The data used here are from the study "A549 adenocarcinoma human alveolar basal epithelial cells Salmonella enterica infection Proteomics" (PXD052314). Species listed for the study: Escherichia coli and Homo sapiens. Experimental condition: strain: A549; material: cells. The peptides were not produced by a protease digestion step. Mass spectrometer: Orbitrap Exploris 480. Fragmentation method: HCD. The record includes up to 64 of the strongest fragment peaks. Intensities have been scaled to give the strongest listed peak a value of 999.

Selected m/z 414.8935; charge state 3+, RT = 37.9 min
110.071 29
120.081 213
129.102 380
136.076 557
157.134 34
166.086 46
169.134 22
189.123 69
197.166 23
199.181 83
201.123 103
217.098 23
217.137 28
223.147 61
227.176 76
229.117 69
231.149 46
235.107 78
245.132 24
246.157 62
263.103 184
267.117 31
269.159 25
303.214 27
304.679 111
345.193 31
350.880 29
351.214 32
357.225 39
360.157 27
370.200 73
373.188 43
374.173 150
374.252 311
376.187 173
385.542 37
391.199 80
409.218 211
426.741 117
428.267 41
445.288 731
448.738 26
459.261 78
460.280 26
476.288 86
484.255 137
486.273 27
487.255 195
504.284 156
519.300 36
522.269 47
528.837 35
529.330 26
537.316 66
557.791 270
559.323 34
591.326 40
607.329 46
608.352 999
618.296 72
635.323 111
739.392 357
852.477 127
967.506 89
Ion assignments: 246.157 = y2; 374.252 = y3; 445.288 = y4; 223.147 = y4²⁺; 608.352 = y5; 304.679 = y5²⁺; 739.392 = y6; 370.200 = y6²⁺; 852.477 = y7; 426.741 = y7²⁺; 967.506 = y8; 484.255 = y8²⁺; 557.791 = y9²⁺; 391.199 = b3; 504.284 = b4; 635.323 = b5; 357.225 = y3-NH3; 591.326 = y5-NH3; 373.188 = b3-H2O; 374.173 = b3-NH3; 486.273 = b4-H2O; 487.255 = b4-NH3; 618.296 = b5-NH3; 476.288 = a4; 607.329 = a5; 409.218 = parent-NH3³⁺; 201.123 = internal-DL-CO; 217.137 = internal-LM-CO; 229.117 = internal-DL; 235.107 = internal-YA; 245.132 = internal-LM; 263.103 = internal-FD; 360.157 = internal-DLM; 376.187 = internal-FDL; 519.300 = internal-YAKR; 120.081 = immonium F; 136.076 = immonium Y
First choice: KFDLMYAKRA
Reliability: 99%
Could also be: none found
PTMs: none | Theoretical neutral mass: 1241.6591 Da | Precursor error: -0.3 ppm | Share of listed intensity explained: 81% | Bond coverage: 8 of 9 | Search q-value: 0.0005 | Observed mass: 1241.659 Da